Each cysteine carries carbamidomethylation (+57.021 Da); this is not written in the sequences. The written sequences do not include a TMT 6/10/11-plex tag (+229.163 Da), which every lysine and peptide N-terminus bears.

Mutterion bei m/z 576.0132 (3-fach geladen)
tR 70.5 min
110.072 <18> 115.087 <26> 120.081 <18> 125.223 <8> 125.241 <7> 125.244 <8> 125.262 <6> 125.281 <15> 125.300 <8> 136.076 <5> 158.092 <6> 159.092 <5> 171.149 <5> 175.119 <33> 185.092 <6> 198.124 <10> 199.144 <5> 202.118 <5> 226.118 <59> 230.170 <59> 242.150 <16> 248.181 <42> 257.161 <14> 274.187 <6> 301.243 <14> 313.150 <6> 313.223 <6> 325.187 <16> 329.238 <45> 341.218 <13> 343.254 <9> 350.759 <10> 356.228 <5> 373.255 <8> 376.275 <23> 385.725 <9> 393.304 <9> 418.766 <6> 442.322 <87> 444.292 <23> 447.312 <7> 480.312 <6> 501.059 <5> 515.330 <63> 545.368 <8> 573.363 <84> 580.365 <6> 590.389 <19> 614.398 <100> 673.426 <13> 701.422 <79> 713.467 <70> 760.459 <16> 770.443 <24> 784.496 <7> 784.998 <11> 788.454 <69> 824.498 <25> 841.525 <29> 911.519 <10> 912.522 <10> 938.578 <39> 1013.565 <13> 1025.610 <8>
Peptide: VLMQSPQVVAAVVR (0.99)
PTMs: only the fixed ones | Elemental formula: C74[13C]4H137N20[15N]O20S | Neutral mass: 1725.018 Da | Residues the ladder does not order: none
Fragment matches: y1-NH3+ 158.092, int VV-CO 171.149, y1+ 175.119, int SP 185.092, int PQ-CO 198.124, int VV 199.144, int PQ 226.118, intact tag 230.170, int VAA 242.150, y2-NH3+ 257.161, y2+ 274.187, a1+ 301.243, int QSP 313.150, int PQV 325.187, b1+ 329.238, int VVAA 341.218, y3-NH3+ 356.228, y3+ 373.255, b2+ 442.322, y4+ 444.292, y5+ 515.330, a3+ 545.368, b3+ 573.363, y6+ 614.398, a4+ 673.426, b4+ 701.422, y7+ 713.467, a5+ 760.459, b5-H2O+ 770.443, b5+ 788.454, y8-NH3+ 824.498, y8+ 841.525, y9+ 938.578, b7+ 1013.565, y10+ 1025.610

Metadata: Sample from Gadus morhua. The sample: material: liver. Enzymatic digestion was performed using trypsin. Spectra were acquired by HCD fragmentation; the instrument was Q Exactive.